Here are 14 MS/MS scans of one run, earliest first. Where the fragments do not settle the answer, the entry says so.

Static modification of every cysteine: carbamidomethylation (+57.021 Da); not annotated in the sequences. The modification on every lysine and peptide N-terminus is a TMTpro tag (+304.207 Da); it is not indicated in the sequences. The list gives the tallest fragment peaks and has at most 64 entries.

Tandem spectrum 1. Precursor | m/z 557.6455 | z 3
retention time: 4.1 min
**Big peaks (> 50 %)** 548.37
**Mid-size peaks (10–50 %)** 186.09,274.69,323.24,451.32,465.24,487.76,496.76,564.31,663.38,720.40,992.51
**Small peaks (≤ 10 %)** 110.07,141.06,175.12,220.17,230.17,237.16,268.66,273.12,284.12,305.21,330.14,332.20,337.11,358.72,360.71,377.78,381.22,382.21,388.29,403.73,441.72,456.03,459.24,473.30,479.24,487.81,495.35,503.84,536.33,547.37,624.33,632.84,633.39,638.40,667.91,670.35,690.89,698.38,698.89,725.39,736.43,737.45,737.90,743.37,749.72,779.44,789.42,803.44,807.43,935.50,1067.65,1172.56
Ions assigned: 451.32 y1, 548.37 y2, 274.69 y2^2, 736.43 y4, 465.24 b1, 564.31 b2, 663.38 b3, 720.40 b4, 807.43 b5, 935.50 b6, 992.51 b7, 789.42 b5-H2O, 779.44 a5, 186.09 QG internal, 273.12 GSQ internal, 330.14 GSQG internal, 305.21 intact tag
Top hit: CVVGSQGMPK (99%)
Modifications: only the fixed ones | Precursor error: +0.4 ppm | Source protein: T-complex protein 1 subunit alpha (TCP1, P17987)

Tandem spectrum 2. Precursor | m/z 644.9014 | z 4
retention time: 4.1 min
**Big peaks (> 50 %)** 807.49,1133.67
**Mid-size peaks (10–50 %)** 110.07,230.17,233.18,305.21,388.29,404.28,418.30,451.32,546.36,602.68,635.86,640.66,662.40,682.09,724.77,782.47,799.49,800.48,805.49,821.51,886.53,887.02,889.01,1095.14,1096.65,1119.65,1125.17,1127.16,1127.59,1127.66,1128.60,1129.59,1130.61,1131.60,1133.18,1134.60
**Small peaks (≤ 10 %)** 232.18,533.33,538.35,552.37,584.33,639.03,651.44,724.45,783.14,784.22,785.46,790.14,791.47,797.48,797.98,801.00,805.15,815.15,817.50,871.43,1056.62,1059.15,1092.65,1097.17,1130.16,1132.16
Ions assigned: 451.32 y1, 538.35 y2, 724.45 y4, 821.51 y5, 724.77 y11^3, 404.28 b1, 533.33 b2, 305.21 intact tag
Top hit: VEVKEEKPSVSK isolated at M+1 (70%); another sequence or form (30%)

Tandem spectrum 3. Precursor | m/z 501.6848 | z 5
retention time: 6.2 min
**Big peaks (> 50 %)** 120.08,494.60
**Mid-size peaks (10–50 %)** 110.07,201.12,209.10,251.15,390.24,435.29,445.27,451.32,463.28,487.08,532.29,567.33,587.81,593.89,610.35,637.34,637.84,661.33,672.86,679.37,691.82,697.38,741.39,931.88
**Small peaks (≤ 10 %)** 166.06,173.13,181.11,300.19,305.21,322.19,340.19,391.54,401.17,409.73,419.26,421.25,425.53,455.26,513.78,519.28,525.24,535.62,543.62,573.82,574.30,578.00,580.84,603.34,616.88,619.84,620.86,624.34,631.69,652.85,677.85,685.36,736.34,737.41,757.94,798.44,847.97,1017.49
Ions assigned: 451.32 y1, 390.24 y4^2, 519.28 y6^2, 587.81 y7^2, 637.34 y8^2, 672.86 y9^2, 741.39 y10^2, 494.60 y10^3, 532.29 y11^3, 463.28 b2, 610.35 b3, 697.38 b4, 798.44 b12^2, 445.27 b2-H2O, 679.37 b4-H2O, 435.29 a2, 173.13 SL-CO internal, 181.11 HA-CO internal, 201.12 SL internal, 209.10 HA internal, 251.15 IH internal, 300.19 SLV internal, 421.25 VIHA internal, 110.07 Imm-H, 120.08 Imm-F, 305.21 intact tag, 637.84 y8^2 13C
Top hit: GTFSLVIHAVHEEDRGK isolated at M+1 (99%)
Modifications: only the fixed ones | Source protein: Myosin light chain kinase, smooth muscle (MYLK, Q15746)

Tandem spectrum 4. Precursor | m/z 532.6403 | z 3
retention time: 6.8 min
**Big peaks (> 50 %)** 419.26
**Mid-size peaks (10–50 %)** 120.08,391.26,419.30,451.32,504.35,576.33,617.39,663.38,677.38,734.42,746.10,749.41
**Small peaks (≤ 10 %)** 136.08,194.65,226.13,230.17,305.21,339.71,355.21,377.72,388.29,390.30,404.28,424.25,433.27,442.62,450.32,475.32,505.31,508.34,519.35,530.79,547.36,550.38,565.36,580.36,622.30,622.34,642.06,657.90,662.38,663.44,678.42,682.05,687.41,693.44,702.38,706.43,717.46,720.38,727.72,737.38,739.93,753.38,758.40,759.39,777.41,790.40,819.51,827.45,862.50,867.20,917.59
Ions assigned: 451.32 y1, 508.34 y2, 565.36 y3, 662.38 y4, 749.41 y5, 862.50 y6, 419.26 b1, 663.38 b3, 734.42 b4, 391.26 a1, 504.35 a2, 706.43 a4, 305.21 intact tag
Top hit: NIMALSD[Dehydrated]GGK (70%); NIMALS[Dehydrated]DGGK (20%)
The site of the modification is ambiguous.
Source protein: Calbindin (CALB1, P05937)

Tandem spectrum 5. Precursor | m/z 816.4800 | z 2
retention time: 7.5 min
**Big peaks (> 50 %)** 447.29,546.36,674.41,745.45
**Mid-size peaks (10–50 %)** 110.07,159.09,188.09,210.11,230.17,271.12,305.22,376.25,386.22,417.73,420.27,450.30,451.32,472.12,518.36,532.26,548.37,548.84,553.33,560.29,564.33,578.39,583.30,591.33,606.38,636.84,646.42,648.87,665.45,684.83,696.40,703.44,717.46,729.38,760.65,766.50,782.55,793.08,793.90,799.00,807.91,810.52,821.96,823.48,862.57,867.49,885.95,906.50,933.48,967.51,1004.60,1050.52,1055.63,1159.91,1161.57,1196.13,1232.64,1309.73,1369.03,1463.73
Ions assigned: 451.32 y1, 665.45 y3, 766.50 y4, 564.33 y7^2, 606.38 b3, 967.51 b6, 578.39 a3
Top hit: SLTMETLTK (65%); another sequence or form (35%)

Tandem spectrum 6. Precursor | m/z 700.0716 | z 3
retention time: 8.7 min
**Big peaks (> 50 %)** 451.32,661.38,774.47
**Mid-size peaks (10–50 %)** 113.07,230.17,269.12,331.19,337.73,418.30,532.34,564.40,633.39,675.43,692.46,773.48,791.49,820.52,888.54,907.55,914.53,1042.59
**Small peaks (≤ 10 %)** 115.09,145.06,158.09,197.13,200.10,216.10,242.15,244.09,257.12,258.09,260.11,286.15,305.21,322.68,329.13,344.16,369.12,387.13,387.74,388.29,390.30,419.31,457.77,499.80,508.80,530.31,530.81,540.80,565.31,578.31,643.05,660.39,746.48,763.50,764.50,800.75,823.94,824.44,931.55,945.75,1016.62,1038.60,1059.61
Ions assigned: 451.32 y1, 564.40 y2, 692.46 y3, 763.50 y4, 820.52 y5, 907.55 y6, 418.30 b1, 532.34 b2, 661.38 b3, 774.47 b4, 1059.61 b6, 530.31 b6^2, 823.94 b12^2, 675.43 y3-NH3, 746.48 y4-NH3, 1042.59 b6-NH3, 390.30 a1, 633.39 a3, 145.06 SG internal, 200.10 AQ internal, 216.10 SGA internal, 242.15 QI internal, 244.09 NE internal, 257.12 GAQ internal, 286.15 RQ[Deamidated] internal, 344.16 SGAQ internal, 305.21 intact tag, 530.81 b6^2 13C, 764.50 y4 13C, 824.44 b12^2 13C
Top hit: INEIRQ[Deamidated]MSGAQIK isolated at M+1 (90%)
Modifications: deamidation on Q6

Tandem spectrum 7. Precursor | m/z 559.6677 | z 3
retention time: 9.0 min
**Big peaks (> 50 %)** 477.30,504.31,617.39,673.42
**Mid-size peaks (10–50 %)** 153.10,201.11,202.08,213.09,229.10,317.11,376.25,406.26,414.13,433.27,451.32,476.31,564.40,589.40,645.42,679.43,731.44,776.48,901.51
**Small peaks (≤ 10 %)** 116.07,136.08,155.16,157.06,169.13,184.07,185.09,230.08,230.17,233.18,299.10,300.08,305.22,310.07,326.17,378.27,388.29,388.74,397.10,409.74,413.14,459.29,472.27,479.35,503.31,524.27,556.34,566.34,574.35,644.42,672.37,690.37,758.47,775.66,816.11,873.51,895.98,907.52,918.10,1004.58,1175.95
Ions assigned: 451.32 y1, 564.40 y2, 679.43 y3, 776.48 y4, 388.74 y4^2, 907.52 y5, 1004.58 y6, 406.26 b1, 477.30 b2, 574.35 b3, 673.42 b4, 901.51 b6, 758.47 y4-H2O, 459.29 b2-H2O, 556.34 b3-H2O, 378.27 a1, 645.42 a4, 873.51 a6, 326.17 PDL internal
Top hit: TAPVPMPDLK (99%)
Modifications: only the fixed ones | Precursor error: -0.9 ppm | Source protein: Microtubule-associated protein tau (MAPT, P10636)

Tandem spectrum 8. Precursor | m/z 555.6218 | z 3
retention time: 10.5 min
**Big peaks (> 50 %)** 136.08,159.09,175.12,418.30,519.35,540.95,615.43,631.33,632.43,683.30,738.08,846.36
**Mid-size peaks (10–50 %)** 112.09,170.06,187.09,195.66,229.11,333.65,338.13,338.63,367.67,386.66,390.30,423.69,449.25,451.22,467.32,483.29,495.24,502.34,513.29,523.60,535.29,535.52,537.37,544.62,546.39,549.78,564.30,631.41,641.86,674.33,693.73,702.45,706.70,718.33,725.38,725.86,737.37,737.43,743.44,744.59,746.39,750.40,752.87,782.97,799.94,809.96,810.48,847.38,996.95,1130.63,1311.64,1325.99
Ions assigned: 175.12 y1, 683.30 y5, 846.36 y6, 423.69 y6^2, 418.30 b1, 519.35 b2, 632.43 b3, 390.30 a1, 112.09 Imm-R-NH3, 136.08 Imm-Y, 159.09 Imm-W
Top hit: LTLWYYSEER isolated at M+1 (90%)
Modifications: only the fixed ones | Source protein: Extended synaptotagmin-1 (ESYT1, Q9BSJ8)

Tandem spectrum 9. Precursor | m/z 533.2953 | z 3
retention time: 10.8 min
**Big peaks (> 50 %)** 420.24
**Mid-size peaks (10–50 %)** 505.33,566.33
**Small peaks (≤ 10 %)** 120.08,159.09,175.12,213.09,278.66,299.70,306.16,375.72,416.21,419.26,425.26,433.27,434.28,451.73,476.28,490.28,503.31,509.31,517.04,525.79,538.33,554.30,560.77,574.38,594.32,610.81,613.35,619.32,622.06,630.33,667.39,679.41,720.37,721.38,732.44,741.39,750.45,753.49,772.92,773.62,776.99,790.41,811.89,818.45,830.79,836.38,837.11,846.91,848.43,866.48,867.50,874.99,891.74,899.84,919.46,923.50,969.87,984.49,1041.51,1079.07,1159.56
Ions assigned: 175.12 y1, 306.16 y2, 490.28 y4, 619.32 y5, 720.37 y6, 848.43 y7, 919.46 y8, 419.26 b1, 566.33 b2, 679.41 b3, 750.45 b4, 451.73 y8-NH3^2, 732.44 b4-H2O, 538.33 a2, 120.08 Imm-F
Top hit: NFLAQTEALMR (99%)
Modifications: only the fixed ones | Precursor error: +1.4 ppm | Source protein: Glucose-6-phosphate isomerase (GPI, P06744)

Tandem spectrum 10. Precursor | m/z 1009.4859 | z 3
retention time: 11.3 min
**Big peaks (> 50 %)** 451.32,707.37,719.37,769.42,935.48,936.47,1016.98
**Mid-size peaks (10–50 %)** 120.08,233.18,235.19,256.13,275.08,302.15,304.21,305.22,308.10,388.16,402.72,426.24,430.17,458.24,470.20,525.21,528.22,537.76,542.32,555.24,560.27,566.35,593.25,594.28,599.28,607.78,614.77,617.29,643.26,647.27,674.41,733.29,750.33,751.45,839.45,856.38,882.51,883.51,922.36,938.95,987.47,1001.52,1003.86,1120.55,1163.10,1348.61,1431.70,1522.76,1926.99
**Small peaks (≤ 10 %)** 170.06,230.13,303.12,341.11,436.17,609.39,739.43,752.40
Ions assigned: 451.32 y1, 609.39 y3, 769.42 y4, 882.51 y5, 1431.70 y9, 594.28 b2, 707.37 b3, 752.40 y4-NH3, 388.16 CNI internal, 430.17 PSMN internal, 120.08 Imm-F, 883.51 y5 13C
Top hit: ECLPMPSMNSAAQFCNICSAK isolated at M+2 (90%)
Modifications: only the fixed ones | Source protein: Vacuolar protein sorting-associated protein 41 homolog (VPS41, P49754)

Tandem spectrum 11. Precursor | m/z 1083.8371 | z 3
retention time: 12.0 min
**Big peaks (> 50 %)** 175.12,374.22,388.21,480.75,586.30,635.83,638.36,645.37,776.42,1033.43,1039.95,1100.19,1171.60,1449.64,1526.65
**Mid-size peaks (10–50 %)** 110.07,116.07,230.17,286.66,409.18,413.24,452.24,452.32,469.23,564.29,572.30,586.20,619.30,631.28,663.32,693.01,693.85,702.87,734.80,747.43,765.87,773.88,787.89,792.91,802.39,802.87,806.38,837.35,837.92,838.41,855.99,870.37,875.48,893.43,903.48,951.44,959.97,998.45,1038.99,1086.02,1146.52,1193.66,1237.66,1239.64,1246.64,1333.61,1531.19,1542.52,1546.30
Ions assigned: 175.12 y1, 870.37 y7, 1033.43 y8, 1146.52 y9, 638.36 b2, 388.21 b3^2, 903.48 b4, 452.24 b4^2, 480.75 b5^2, 1171.60 b7, 586.30 b7^2, 747.43 a3, 875.48 a4, 631.28 PYNGAQ internal, 110.07 Imm-H
Top hit: WFHQGPNPYNGAQDWIYSGSYWDR isolated at M+1 (50%); WFHQGPNPYN[Deamidated]GAQDWIYSGSYWDR (35%)
The extra dalton could be deamidation or an isotope peak.
Source protein: Oxysterol-binding protein-related protein 1 (OSBPL1A, Q9BXW6)

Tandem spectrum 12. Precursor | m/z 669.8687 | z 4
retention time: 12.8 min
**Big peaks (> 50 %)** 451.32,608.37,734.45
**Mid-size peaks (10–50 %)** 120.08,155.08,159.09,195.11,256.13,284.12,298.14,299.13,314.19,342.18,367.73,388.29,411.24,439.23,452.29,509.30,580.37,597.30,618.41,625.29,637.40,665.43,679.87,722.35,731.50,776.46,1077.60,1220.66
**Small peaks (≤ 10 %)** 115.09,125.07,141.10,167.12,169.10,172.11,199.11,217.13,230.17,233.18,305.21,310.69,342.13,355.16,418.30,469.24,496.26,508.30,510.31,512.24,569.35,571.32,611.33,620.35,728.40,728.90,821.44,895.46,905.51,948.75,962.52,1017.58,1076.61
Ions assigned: 451.32 y1, 637.40 y2, 734.45 y3, 367.73 y3^2, 679.87 y9^2, 728.40 y10^2, 509.30 b2, 608.37 b3, 776.46 b5, 905.51 b6, 962.52 b7, 310.69 y2-NH3^2, 580.37 a3, 141.10 PA-CO internal, 155.08 PG internal, 167.12 PP-CO internal, 169.10 PA internal, 195.11 PP internal, 199.11 TP internal, 284.12 PGE internal, 298.14 PAE internal, 342.18 PPF internal, 355.16 PAEG internal, 439.23 PPPF internal, 496.26 PPFPG internal, 625.29 PPFPGE internal, 120.08 Imm-F, 159.09 Imm-W, 305.21 intact tag, 728.90 y10^2 13C
Top hit: FGVPAEGRTPPPFPGEPWK isolated at M+2 (90%)
Modifications: only the fixed ones | Source protein: Heat shock protein beta-8 (HSPB8, Q9UJY1)

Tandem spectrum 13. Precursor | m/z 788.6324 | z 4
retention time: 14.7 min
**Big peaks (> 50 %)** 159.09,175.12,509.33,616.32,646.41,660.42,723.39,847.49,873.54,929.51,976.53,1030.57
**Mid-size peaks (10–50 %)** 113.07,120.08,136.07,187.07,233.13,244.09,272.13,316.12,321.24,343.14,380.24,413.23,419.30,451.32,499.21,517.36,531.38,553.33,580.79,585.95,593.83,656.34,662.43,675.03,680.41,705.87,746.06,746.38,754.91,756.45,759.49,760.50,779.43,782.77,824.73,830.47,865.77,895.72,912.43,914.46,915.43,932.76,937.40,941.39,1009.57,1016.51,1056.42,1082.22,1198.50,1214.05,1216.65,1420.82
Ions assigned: 175.12 y1, 941.39 y6, 1056.42 y7, 1198.50 y9, 517.36 b2, 646.41 b3, 759.49 b4, 873.54 b5, 136.07 Imm-Y, 159.09 Imm-W
Top hit: VIEINPYLLGTMSGCAADCQYWER isolated at M+1 (90%)
Modifications: only the fixed ones | Source protein: Proteasome subunit beta type-8 (PSMB8, P28062)

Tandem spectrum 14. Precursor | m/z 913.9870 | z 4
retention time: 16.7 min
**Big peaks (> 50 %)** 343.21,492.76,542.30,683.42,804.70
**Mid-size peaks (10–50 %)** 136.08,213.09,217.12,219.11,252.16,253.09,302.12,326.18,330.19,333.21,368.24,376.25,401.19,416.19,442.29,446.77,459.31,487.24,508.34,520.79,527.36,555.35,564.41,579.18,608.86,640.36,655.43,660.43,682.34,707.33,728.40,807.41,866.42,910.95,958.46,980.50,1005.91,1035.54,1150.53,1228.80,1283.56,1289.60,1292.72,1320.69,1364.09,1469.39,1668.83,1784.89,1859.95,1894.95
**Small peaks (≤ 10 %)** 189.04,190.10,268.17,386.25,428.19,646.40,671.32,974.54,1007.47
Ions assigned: 343.21 y3, 1320.69 y12, 555.35 b2, 683.42 b3, 492.76 b6^2, 542.30 b7^2, 326.18 y3-NH3, 640.36 b9-H2O^2, 527.36 a2, 268.17 PGI internal, 302.12 PGM[Oxidation] internal, 401.19 PGM[Oxidation]V internal
Top hit: HLQPGM[Oxidation]VLTVEPGIYFIDHLLDEALADPAR isolated at M+2 (35%); HLQP[Oxidation]GMVLTVEPGIYFIDHLLDEALADPAR isolated at M+2 (25%); another sequence or form (40%)
The site of the modification is ambiguous.

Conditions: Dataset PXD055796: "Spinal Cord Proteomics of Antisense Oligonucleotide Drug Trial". Species of origin: Homo sapiens. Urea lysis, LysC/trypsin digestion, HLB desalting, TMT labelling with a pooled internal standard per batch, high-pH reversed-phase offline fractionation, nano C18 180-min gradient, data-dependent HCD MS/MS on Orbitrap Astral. Sample conditions: run type: fraction series; material: spinal cord tissue; extract: high-pH reversed-phase peptide fraction; fraction: 06. Proteins were cut into peptides with trypsin. The fragmentation method was HCD, and the measurements were made on Orbitrap Astral.